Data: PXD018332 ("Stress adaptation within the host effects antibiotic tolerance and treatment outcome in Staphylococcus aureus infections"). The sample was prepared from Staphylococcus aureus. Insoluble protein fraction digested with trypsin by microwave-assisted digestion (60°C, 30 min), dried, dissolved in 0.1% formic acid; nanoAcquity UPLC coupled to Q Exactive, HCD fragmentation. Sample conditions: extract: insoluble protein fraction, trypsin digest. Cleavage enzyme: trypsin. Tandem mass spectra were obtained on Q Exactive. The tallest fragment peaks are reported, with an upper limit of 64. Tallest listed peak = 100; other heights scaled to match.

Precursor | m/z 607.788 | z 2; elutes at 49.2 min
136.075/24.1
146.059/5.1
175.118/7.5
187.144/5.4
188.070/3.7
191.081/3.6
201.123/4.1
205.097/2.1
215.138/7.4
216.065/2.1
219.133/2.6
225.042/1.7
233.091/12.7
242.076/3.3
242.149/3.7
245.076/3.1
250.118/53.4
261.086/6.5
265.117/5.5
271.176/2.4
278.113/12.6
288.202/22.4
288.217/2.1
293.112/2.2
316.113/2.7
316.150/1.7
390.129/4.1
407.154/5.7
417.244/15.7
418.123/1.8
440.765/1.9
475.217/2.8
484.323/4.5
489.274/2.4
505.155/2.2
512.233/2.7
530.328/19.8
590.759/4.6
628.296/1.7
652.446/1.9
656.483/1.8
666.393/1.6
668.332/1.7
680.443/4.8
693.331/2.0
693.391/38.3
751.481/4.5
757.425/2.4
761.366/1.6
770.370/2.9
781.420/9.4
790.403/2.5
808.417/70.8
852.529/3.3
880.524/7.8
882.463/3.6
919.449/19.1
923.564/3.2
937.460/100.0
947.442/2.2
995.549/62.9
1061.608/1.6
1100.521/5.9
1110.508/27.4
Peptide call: NYEDYIELR [confident, 99%]
Modifications: none
Molecular formula: C54H79N13O19
Matched intensity: 65%
Bond coverage: 8 of 8
Organism: Staphylococcus aureus
Precursor neutral mass: 1213.561 Da
Residues whose order the peaks leave open: none
Peak assignments: y7 (937.460), y6 (808.417), a2 (250.118), y5 (693.391), imm Y (136.075), y2 (288.202), y4 (530.328), y7-H2O (919.449), y3 (417.244), b2 (278.113), y1 (175.118), b2-NH3 (261.086), y8 (1100.521), b3 (407.154), internal YE-CO (265.117), b3-NH3 (390.129), internal ED (245.076), y6-H2O (790.403), y2-NH3 (271.176), internal YE (293.112), b4-NH3 (505.155)